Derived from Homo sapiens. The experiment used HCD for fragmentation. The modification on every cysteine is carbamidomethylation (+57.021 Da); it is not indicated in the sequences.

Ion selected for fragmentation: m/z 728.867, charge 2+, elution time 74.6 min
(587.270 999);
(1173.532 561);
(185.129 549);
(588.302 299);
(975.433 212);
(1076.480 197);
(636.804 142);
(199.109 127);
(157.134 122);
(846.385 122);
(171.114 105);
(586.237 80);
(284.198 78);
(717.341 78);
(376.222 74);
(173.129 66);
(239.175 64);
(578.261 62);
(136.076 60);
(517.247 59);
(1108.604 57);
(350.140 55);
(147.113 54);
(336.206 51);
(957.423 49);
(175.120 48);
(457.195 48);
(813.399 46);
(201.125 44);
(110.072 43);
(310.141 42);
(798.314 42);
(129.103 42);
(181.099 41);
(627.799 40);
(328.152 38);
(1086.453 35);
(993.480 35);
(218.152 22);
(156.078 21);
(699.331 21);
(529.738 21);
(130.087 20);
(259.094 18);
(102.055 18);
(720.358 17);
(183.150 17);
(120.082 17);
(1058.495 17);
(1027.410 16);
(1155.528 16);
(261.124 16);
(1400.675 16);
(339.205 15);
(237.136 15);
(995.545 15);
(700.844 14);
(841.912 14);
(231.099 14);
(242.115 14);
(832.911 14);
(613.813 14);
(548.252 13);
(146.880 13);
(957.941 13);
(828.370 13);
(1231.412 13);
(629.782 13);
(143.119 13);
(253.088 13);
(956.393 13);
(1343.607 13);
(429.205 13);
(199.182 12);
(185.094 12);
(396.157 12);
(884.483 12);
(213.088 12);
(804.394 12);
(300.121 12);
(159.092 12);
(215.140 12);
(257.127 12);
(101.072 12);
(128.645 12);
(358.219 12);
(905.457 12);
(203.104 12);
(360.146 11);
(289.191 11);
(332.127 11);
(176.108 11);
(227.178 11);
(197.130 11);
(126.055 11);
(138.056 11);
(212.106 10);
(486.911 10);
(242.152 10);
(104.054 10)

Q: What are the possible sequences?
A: LAVPTEEEPDSAAK
Assignment confidence: 99%

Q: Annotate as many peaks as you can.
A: 147.11 [y1 +K], 218.15 [y2 +A], 289.19 [y3 +A], 376.22 [y4 +S], 588.30 [y6 +PD], 717.34 [y7 +E], 846.39 [y8 +E], 975.43 [y9 +E], 1076.48 [y10 +T], 1173.53 [y11 +P], 587.27 [y11++], 636.80 [y12++ +V], 185.13 [b2 +LA], 284.20 [b3 +V], 129.10 [y1-H2O], 130.09 [y1-NH3], 201.13 [y2-NH3], 699.33 [y7-H2O], 828.37 [y8-H2O], 957.42 [y9-H2O], 529.74 [y10-H2O++], 1155.53 [y11-H2O], 578.26 [y11-H2O++], 627.80 [y12-H2O++], 157.13 [a2], 720.36 [p-NH3++], 143.12 [int(AV-CO)], 171.11 [int(AV)], 181.10 [int(PT-H2O)], 185.09 [int(PD-CO)], 197.13 [int(VP)], 199.11 [int(PT)], 203.10 [int(TE-CO)], 213.09 [int(PD)], 231.10 [int(TE)], 259.09 [int(EE)], 300.12 [int(PDS)], 310.14 [int(PTE-H2O)], 328.15 [int(PTE)], 457.20 [int(PTEE)], 586.24 [int(PTEEE)], 102.06 [imm(E)]

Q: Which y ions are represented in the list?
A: y1, y2, y3, y4, y6, y7, y8, y9, y10, y11 and y12.

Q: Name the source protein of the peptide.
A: Hydroxyproline dehydrogenase (PRODH2, Q9UF12), residues 109 to 122.

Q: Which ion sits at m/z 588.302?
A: m/z 588.302: y6, the last 6 residues (PDSAAK), charge 1+.

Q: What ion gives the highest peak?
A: Identity of m/z 587.270: y11++ - the last 11 residues (PTEEEPDSAAK), charge 2+.